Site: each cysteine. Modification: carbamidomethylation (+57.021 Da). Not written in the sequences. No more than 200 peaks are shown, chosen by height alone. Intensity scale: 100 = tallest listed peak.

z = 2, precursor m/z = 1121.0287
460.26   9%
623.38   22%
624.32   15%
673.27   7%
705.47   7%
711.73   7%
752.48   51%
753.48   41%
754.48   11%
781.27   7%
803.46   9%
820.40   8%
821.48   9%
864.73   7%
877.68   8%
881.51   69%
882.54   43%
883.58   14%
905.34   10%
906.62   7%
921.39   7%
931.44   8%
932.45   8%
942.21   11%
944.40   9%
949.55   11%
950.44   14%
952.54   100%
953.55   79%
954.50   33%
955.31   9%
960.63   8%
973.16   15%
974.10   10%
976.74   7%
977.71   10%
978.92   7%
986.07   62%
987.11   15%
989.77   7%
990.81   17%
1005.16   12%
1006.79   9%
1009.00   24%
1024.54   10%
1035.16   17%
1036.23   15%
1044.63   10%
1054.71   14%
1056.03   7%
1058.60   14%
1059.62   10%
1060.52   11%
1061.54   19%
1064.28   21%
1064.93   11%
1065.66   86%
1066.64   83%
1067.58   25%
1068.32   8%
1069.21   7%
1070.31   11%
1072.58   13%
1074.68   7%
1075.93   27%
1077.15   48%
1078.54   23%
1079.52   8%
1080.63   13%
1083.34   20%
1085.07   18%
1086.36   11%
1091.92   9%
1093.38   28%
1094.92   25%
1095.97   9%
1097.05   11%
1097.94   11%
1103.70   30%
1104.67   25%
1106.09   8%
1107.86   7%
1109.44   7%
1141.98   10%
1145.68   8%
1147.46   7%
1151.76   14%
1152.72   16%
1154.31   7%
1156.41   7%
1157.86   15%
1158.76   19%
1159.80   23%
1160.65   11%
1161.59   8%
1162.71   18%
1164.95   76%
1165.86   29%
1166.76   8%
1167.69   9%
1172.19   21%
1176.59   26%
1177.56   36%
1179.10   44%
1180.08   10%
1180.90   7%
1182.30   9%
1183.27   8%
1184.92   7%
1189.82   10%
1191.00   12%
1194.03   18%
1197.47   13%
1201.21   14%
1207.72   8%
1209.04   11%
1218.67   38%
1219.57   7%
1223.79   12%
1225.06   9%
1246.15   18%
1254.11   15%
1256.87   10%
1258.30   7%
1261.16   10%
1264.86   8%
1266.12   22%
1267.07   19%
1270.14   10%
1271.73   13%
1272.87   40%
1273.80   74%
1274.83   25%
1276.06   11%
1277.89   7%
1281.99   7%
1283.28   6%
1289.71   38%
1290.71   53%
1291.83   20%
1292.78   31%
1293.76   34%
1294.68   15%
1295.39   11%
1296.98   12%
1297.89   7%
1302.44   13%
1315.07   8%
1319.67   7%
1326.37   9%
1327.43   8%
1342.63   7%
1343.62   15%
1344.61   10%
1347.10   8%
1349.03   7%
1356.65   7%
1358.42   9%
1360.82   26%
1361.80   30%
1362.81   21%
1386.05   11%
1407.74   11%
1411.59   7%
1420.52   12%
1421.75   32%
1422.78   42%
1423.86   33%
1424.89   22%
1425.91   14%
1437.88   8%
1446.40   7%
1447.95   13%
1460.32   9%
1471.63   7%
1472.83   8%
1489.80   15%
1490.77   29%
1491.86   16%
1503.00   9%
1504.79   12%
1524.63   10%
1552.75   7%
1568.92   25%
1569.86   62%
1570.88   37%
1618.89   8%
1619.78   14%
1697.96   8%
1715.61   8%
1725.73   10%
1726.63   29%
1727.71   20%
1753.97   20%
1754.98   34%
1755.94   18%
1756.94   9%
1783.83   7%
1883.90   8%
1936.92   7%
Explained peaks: 623.38 = y(5) | 752.48 = y(6) | 881.51 = y(7) | 952.54 = y(8) | 1065.66 = y(9) | 1292.78 = y(11) | 1421.75 = y(12) | 1568.92 = y(13) | 1753.97 = y(15) | 877.68 = y(15)++ | 942.21 = y(16)++ | 673.27 = b(7) | 820.40 = b(8) | 949.55 = b(9) | 1176.59 = b(11) | 1289.71 = b(12) | 1489.80 = b(14) | 1618.89 = b(15) | 803.46 = b(8)-NH3 | 931.44 = b(9)-H2O | 1060.52 = b(10)-NH3 | 1342.63 = b(13)-H2O | 1472.83 = b(14)-NH3 | 1936.92 = b(18)-NH3 | 921.39 = a(9) | 460.26 = y(4) or a(5) | 882.54 = y(7) iso1
Candidates:
#1 DGVSEGQFEQVLAEEYTALR (99%)
Elemental formula: C97H149N25O36
Explained intensity: 19%
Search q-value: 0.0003
Protein match: Argonaute-like protein (CHLRE_16g689647v5, A0A2K3CW87)

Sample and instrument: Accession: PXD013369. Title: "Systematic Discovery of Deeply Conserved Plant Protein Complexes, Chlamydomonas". Sample from Chlamydomonas reinhardtii. Experimental condition: run type: fraction series; strain: UTEX 2337 (cell wall-less); material: whole cells; extract: nuclear extract (CelLytic PN kit); method: size exclusion fractionation (BioSep-SEC-s4000), Orbitrap Fusion; fraction: 34. Peptides were generated by digestion with trypsin. The fragment scans are low resolution (about ±0.5 m/z).